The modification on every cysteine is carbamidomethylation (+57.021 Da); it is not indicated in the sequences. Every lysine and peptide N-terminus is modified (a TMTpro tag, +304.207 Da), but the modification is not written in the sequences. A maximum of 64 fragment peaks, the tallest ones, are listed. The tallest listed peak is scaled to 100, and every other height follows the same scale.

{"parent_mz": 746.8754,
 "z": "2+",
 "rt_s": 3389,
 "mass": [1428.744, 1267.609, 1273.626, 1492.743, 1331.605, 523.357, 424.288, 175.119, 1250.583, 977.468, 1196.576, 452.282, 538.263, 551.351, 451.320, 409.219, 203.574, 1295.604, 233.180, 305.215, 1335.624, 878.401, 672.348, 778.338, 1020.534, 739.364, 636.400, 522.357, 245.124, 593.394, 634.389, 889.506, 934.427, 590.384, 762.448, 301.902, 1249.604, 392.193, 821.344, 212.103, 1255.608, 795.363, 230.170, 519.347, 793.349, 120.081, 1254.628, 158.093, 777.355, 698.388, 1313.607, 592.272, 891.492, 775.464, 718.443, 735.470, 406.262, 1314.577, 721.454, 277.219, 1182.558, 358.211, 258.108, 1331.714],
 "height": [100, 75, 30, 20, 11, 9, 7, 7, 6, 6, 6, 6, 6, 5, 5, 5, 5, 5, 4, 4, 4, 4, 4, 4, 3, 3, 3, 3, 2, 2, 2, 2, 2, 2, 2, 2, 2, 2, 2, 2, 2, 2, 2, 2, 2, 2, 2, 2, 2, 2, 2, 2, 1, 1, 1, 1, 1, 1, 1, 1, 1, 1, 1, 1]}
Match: FVM(+15.99)QEEFSR
Chance of being right: 0.90
Next best: none
Precursor error: +0.7 ppm
Backbone bonds with an ion: 6 of 8
Measured neutral mass: 1491.736 Da
Residues the ladder does not order: Q4-E5, F7-S8
Matched peaks:
120.081  imm F
158.093  y1-NH3
175.119  y1
245.124  y2-NH3
305.215  cleaved tag
392.193  y3-NH3
409.219  y3
424.288  a1
452.282  b1
523.357  a2
538.263  y4
551.351  b2
634.389  b3-CH4SO
698.388  b3
762.448  b4-CH4SO
777.355  y6-H2O
778.338  y6-NH3
795.363  y6
878.401  y7-CH4SO
891.492  b5-CH4SO
977.468  y8-CH4SO
1020.534  b6-CH4SO
1254.628  b8-CH4SO
1492.743  precursor

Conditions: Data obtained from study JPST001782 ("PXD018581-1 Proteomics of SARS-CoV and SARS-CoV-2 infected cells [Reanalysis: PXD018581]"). Conditions of this sample: organism: Homo sapiens; strain: H1299; material: cells. The digest was prepared with trypsin. The instrument was Q Exactive HF-X.